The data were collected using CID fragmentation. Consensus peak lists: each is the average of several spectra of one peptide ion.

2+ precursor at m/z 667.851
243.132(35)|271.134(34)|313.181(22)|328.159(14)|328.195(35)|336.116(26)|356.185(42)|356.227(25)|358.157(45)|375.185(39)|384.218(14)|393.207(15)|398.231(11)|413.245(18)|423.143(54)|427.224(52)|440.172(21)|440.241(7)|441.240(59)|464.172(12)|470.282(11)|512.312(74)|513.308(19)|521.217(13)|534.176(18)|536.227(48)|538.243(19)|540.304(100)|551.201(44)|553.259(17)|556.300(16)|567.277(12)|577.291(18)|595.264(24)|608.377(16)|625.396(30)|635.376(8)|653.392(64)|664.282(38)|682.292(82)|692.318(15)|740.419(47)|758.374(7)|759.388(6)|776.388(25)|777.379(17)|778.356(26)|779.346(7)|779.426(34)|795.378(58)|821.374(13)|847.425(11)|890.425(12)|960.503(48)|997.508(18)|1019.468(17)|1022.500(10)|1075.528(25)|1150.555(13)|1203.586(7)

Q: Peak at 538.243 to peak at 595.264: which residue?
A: It works out to 57.021, which fits glycine (G) (residue mass 57.021).

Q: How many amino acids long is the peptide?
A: Length: 14 residues.

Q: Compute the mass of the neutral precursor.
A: Computed: 1333.687 Da. Method: (m/z − 1.00728) × 2.

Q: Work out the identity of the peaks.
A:
m/z 375.185: y3 +DQL
m/z 538.243: y4 +Y
m/z 595.264: y5 +G
m/z 682.292: y6 +S
m/z 795.378: y7 +L
m/z 1022.500: y10 +AGV
m/z 1150.555: y12 +AG
m/z 313.181: b4
m/z 384.218: b5 +A
m/z 441.240: b6 +G
m/z 540.304: b7 +V
m/z 653.392: b8 +L
m/z 740.419: b9 +S
m/z 960.503: b11 +GY
m/z 1075.528: b12 +D
m/z 1203.586: b13 +Q
m/z 243.132: y2-NH3
m/z 358.157: y3-NH3
m/z 521.217: y4-NH3
m/z 664.282: y6-H2O
m/z 778.356: y7-NH3
m/z 635.376: b8-H2O
m/z 779.426: b10-H2O
m/z 356.227: a5
m/z 413.245: a6
m/z 512.312: a7
m/z 625.396: a8
m/z 336.116: int GYD
m/z 423.143: int SGYD
m/z 464.172: int GYDQ
m/z 513.308: a7 iso1
m/z 779.346: y7-NH3 iso1

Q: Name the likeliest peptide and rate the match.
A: AIAGAGVLSGYDQL
Confidence: 0.99